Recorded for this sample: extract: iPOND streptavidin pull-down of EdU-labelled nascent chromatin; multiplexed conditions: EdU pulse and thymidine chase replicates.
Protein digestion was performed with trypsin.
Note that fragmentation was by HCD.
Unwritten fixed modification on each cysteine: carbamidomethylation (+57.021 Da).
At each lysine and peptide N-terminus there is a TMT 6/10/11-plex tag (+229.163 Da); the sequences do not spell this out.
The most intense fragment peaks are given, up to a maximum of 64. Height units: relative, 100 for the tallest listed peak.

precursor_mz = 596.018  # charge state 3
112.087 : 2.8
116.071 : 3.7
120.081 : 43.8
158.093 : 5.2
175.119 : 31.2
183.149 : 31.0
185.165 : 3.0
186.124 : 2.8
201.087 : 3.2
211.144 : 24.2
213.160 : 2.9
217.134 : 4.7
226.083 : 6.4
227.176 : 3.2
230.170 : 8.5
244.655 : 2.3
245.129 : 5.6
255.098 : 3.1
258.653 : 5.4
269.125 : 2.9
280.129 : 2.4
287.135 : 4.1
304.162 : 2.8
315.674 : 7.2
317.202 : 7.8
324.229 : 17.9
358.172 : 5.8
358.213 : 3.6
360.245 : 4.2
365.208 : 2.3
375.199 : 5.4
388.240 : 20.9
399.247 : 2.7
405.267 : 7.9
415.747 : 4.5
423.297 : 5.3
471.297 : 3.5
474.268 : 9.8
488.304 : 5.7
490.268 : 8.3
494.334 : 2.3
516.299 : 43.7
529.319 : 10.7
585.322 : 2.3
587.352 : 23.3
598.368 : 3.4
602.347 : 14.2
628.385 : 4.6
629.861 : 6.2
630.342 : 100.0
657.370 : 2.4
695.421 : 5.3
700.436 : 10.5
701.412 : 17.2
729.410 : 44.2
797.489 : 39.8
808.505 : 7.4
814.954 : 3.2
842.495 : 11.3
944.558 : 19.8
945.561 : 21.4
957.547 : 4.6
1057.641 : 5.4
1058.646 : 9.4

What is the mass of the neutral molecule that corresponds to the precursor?
1785.032 Da, found by subtracting 1.00728 from the m/z and multiplying the difference by 3.

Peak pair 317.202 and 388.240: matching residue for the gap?
Measured gap 71.038 versus residue mass 71.037: a match to alanine (A).

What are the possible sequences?
SAQNVIFPILVAER
Confidence: 0.99

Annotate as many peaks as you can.
112.087 imm R-17; 120.081 imm F; 158.093 y1-17; 175.119 y1; 183.149 internal PI-28; 185.165 internal VI-28; 201.087 internal AE; 211.144 internal PI; 213.160 internal VI; 217.134 internal FP-28; 227.176 internal IL; 230.170 intact tag; 245.129 internal FP; 287.135 y2-17; 304.162 y2; 317.202 b1; 324.229 internal PIL; 358.172 y3-17; 358.213 internal IFP; 360.245 a2; 375.199 y3; 388.240 b2; 399.247 y7^2; 423.297 internal PILV; 471.297 internal IFPI; 474.268 y4; 488.304 a3; 494.334 internal PILVA; 516.299 b3; 529.319 y9^2; 587.352 y5; 602.347 a4; 630.342 b4; 700.436 y6; 701.412 a5; 729.410 b5; 797.489 y7; 842.495 b6; 944.558 y8; 945.561 y8 isotope; 1057.641 y9

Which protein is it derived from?
NADH dehydrogenase [ubiquinone] 1 alpha subcomplex subunit 13 (ND-B16.6, Q9W402), residues 70 to 83.